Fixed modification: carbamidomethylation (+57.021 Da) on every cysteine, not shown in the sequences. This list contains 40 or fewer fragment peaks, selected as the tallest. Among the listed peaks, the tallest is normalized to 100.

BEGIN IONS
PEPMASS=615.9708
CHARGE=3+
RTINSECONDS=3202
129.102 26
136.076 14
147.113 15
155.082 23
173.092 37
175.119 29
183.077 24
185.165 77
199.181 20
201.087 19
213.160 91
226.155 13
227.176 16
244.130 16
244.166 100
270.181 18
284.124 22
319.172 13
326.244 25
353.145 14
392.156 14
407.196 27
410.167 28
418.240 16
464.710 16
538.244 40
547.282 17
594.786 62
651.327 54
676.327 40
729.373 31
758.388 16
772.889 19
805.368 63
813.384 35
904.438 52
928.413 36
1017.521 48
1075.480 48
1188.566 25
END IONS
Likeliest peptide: EATSGVILFDHEEVGSR
Certainty: high, 99%
Alternative assignments: none
Mods: none; Elemental formula: C79H124N22O29; Share of listed intensity explained: 52%; Backbone bonds with an ion: 13 of 16; Organism: Myxococcus xanthus
Annotation:
- y10++, 594.786
- y11++, 651.327
- y9, 1075.480
- y6, 676.327
- y9++, 538.244
- a2, 173.092
- y8, 928.413
- y7, 813.384
- y13++, 729.373
- y1, 175.119
- y7++, 407.196
- y10, 1188.566
- b2-H2O, 183.077
- b3-H2O, 284.124
- IL-CO internal, 199.181
- b2, 201.087
- y14++, 772.889
- GVI internal, 270.181
- y5, 547.282
- IL internal, 227.176
- y8++, 464.710
- SGV internal, 244.130
- y4, 418.240
- y3, 319.172
Probably co-isolated: VLLVEDDASLR [z=2] - b2 213.160, b3 326.244, y7 805.368, y8 904.438, y9 1017.521

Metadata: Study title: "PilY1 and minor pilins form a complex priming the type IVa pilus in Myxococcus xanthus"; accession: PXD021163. The sample originates from Myxococcus xanthus DK 1622. Protease used: trypsin. MS instrument: Q Exactive.